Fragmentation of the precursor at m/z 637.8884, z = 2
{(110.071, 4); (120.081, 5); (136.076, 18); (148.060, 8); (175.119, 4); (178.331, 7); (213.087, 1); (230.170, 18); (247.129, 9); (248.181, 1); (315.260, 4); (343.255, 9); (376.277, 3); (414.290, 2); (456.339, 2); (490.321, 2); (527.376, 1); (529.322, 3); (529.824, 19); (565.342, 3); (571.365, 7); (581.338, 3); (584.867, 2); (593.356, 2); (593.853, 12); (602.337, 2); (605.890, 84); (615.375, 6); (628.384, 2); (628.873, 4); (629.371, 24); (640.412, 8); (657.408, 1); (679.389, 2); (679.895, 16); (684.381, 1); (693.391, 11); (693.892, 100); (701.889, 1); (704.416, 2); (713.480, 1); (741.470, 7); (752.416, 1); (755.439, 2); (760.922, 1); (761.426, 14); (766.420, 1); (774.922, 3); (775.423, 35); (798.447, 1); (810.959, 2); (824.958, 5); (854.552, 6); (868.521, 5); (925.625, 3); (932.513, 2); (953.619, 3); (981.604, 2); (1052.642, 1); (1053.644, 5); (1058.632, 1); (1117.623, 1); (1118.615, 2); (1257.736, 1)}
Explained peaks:
  175.119 y(1)
  704.416 y(6)
  932.513 y(8)
  343.255 b(1)
  456.339 b(2)
  571.365 b(3)
  628.384 b(4)
  741.470 b(5)
  854.552 b(6)
  953.619 b(7)
  640.412 y(6)-CH4SO
  755.439 y(7)-CH4SO
  868.521 y(8)-CH4SO
  315.260 a(1)
  713.480 a(5)
  925.625 a(7)
  605.890 prec-CH4SO^2+
  628.873 prec-H2O^2+
  629.371 prec-NH3^2+
  230.170 intact tag
Top candidate: (+229.16)-IIDGLLVM(+15.99)R 90%
Precursor mass error: -0.7 ppm
Explained intensity: 38%
Bonds covered: 8 of 8
From protein: Peptidyl-prolyl cis-trans isomerase H (PPIH, O43447)
Measured neutral mass: 1273.762 Da

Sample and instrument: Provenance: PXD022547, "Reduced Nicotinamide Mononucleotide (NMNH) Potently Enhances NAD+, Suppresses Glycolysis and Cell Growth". The sample originates from Homo sapiens. Sample details: material: cultured cells. Enzymatic digestion was performed using trypsin. MS2 spectra: HCD, acquired on Orbitrap Fusion Lumos.